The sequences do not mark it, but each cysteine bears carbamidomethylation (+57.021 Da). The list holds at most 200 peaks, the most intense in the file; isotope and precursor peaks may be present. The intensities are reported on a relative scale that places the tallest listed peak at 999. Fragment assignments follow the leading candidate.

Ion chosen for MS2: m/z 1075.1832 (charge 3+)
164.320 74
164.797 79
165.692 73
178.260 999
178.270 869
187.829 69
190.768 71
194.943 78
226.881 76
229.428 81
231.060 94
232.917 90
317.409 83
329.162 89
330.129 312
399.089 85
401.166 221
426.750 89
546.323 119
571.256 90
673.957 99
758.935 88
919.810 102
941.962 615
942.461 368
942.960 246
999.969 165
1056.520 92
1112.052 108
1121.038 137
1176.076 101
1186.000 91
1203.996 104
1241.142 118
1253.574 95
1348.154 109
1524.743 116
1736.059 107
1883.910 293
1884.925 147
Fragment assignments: 546.323 y5, 1524.743 y14, 941.962 y17^2+, 1348.154 y24^2+, 231.060 b2, 330.129 b3, 401.166 b4, 942.461 y17^2+ 13C, 942.960 y17^2+ 13C2
Sequence: DDVAQTNLQQIDPNFGSKEDFDSLLQSAK [fairly confident, 90%]
Modifications: none | Precursor mass error: -1.2 ppm | Explained intensity: 31% | Bond coverage: 7 of 28 | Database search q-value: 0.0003 | From protein: Amino acid transporter heavy chain SLC3A2 (SLC3A2, A0A2I3N0V4) | Observed mass: 3222.528 Da | Order not shown by the fragments: T6-D12, P13-F15, G16-L24, L25-K29

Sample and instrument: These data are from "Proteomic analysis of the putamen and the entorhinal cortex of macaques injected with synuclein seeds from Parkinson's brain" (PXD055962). Experimental condition: organism: Papio (baboon). Peptides were produced with trypsin as the protease. The instrument was Orbitrap Fusion Lumos, and the fragmentation method was HCD.